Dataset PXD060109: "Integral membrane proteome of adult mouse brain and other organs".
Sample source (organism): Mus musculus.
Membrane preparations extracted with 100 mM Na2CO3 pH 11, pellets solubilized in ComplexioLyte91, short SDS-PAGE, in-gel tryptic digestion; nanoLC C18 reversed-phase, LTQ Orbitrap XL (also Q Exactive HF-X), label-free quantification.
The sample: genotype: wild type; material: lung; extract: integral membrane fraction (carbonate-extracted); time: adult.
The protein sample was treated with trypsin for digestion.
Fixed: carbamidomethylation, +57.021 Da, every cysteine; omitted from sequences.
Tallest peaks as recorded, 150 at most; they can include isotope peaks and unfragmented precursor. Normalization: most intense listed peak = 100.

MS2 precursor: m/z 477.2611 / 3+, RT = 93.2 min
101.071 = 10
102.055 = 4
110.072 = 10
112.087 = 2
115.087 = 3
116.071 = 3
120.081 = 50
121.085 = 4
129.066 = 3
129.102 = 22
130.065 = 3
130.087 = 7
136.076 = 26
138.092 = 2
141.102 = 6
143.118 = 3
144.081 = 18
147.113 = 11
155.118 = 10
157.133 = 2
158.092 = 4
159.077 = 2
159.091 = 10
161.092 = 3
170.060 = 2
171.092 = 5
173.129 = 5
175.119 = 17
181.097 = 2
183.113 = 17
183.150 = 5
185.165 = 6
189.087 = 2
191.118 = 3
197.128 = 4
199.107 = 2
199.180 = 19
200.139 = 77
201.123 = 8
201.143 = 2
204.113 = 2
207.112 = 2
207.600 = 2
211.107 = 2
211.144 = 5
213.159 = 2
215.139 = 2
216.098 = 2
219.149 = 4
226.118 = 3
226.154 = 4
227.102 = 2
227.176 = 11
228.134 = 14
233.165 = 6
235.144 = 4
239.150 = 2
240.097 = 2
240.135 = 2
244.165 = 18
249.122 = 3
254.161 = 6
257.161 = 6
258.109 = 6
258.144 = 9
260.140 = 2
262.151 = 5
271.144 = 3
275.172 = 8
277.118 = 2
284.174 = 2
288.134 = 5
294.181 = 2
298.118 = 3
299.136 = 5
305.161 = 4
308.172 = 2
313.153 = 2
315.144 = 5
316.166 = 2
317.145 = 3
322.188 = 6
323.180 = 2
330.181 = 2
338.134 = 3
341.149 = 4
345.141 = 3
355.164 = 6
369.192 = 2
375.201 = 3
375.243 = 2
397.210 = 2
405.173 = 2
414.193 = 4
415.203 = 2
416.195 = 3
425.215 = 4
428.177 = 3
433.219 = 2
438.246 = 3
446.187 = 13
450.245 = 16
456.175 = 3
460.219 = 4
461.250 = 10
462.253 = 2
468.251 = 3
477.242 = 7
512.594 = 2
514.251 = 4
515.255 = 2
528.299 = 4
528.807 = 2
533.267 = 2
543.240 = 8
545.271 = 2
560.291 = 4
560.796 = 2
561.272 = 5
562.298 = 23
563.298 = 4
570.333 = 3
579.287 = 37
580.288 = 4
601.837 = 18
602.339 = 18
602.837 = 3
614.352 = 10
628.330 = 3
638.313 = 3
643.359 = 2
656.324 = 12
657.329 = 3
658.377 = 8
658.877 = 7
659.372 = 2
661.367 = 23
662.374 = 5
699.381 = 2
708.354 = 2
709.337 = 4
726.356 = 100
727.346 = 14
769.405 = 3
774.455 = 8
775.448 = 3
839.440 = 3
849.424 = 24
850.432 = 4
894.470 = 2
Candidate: TSQEPLIVTWQK (99%)
Modifications: none | Formula: C65H104N16O20 | Calculated monoisotopic mass: 1428.7613 Da | Error: +0.1 ppm | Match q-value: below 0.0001 | From protein: OX-2 membrane glycoprotein (Cd200, O54901) | Organism: Mus musculus | Neutral mass: 1428.761 Da | Order not fixed by the main ion series: T1-S2
Annotated peaks: 101.071: imm Q, 102.055: imm E, 129.102: y1-H2O, 130.087: y1-NH3, 138.092: y2 2+, 147.113: y1, 159.091: imm W, 161.092: a2, 189.087: b2, 257.161: y2-H2O, 258.144: y2-NH3, 275.172: y2, 299.136: b3-H2O, 317.145: b3, 428.177: b4-H2O, 446.187: b4, 461.250: y3, 462.253: y3 iso1, 543.240: b5, 545.271: y4-NH3, 562.298: y4, 563.298: y4 iso1, 628.330: a6, 638.313: b6-H2O, 643.359: y5-H2O, 656.324: b6, 657.329: b6 iso1, 661.367: y5, 662.374: y5 iso1, 769.405: b7, 774.455: y6
Likely also present: NLFEQFR, 2+, precursor 477.25. Ions: 175.119: y1, 228.134: b2, 322.188: y2, 375.201: b3, 450.245: y3, 579.287: y4, 726.356: y5, 839.440: y6